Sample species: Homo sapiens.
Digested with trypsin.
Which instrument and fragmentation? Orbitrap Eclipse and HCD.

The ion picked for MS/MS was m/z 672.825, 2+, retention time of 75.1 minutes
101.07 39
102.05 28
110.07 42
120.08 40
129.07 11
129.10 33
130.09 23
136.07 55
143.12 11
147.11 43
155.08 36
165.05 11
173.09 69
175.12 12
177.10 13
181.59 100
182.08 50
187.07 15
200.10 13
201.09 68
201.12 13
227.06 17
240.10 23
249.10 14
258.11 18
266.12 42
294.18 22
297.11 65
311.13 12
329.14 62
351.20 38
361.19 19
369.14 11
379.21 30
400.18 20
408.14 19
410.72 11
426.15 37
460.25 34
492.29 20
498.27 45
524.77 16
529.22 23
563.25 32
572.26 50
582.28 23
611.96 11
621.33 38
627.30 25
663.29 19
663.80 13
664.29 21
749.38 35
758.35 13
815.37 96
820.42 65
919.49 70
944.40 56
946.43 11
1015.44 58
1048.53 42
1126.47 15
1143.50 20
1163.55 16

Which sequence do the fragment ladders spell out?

Precursor m/z = 672.825, charge = 2+, neutral mass = 1343.635 Da.

y ladder as read from the C-terminus, with water plus a proton (19.018) as the base:
y1 182.08: +163.06 = Y
y2 297.11: +115.03 = D
y3 426.15: +129.04 = E
What remains between the final y ion and the whole peptide (MH+)? 918.49 = a stretch that the mass alone does not identify

Series: b; read from: N-terminus; start: a proton (1.007):
b2 266.12: +265.11 = maybe H + Q; order not shown
b3 379.21: +113.09 = L/I
b4 492.29: +113.08 = L/I
b5 621.33: +129.04 = E
b6 749.38: +128.05 = Q
b7 820.42: +71.04 = A
b8 919.49: +99.07 = V
b9 1048.53: +129.04 = E
b10 1163.55: +115.02 = D
Delta (MH+ - H2O - last b): 163.08 = Y

Sequence with mass gaps: (265.11 Da)LLEQAVEDY. L is written for L/I.

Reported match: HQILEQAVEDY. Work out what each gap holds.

265.11 = HQ (calculated 265.117)
The peptide's calculated mass is 1343.636 Da.

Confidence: 99%
Fragment matches: 101.07: imm. Q, 102.05: imm. E, 110.07: imm. H, 136.07: imm. Y, 182.08: y1, 249.10: b2-NH3, 266.12: b2, 297.11: y2, 311.13: int. EQA-H2O, 329.14: int. EQA, 361.19: b3-H2O, 379.21: b3, 408.14: y3-H2O, 410.72: b7++, 426.15: y3, 460.25: b8++, 492.29: b4, 524.77: b9++, 582.28: b10++, 621.33: b5, 749.38: b6, 820.42: b7, 919.49: b8, 1048.53: b9, 1163.55: b10